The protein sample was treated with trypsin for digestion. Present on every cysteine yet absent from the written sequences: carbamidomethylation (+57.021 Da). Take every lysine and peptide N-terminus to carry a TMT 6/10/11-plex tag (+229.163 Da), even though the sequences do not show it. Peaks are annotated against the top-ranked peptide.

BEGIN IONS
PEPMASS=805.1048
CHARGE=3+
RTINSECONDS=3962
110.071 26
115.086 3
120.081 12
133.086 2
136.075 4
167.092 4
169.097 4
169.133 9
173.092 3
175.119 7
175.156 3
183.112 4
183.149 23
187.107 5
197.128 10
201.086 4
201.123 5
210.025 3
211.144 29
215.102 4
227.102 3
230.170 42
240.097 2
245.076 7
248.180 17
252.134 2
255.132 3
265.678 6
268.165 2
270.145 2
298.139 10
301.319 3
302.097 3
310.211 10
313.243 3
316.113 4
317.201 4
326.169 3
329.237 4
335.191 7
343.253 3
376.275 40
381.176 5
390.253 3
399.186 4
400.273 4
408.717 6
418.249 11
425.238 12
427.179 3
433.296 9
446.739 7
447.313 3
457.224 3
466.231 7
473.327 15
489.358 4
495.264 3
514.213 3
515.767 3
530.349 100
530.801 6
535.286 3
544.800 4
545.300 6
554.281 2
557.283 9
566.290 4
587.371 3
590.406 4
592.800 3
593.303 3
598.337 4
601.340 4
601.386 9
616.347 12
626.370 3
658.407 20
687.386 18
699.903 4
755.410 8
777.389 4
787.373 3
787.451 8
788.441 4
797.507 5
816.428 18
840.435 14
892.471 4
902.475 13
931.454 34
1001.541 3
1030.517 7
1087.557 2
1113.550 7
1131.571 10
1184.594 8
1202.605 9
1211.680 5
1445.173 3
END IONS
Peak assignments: 376.275 = y1, 433.296 = y2, 530.349 = y3, 265.678 = y3(2+), 601.386 = y4, 658.407 = y5, 787.451 = y6, 902.475 = y7, 1001.541 = y8, 1211.680 = y10, 317.201 = b1, 418.249 = b2, 616.347 = b4, 687.386 = b5, 816.428 = b6, 931.454 = b7, 1030.517 = b8, 1131.571 = b9, 1202.605 = b10, 598.337 = b4-H2O, 1113.550 = b9-H2O, 1184.594 = b10-H2O, 390.253 = a2, 169.097 = AP internal, 173.092 = TA internal, 183.112 = VT-H2O internal, 183.149 = PL-CO internal, 187.107 = DV-CO internal, 201.086 = AE internal, 201.123 = VT internal, 211.144 = PL internal, 215.102 = DV internal, 245.076 = ED internal, 252.134 = PTA-H2O internal, 270.145 = PTA internal, 302.097 = DEG internal, 310.211 = PLV internal, 316.113 = AED internal, 399.186 = PTAE internal, 425.238 = PLVD internal, 457.224 = LVDE internal, 514.213 = PTAED internal, 554.281 = PLVDE internal, 230.170 = intact tag
Suggested sequence: STPTAEDVTAPLVDEGAPGK
Conf.: good, 90%
Modifications: only the fixed ones | Elemental formula: C99[13C]8H175N23[15N]2O37 | Explained intensity: 64% | Source protein: Microtubule-associated protein tau (MAPT, P10636) | Residues: 68-87 | Protein's organism: Homo sapiens | Residues the ladder does not order: P3-T4, P11-L12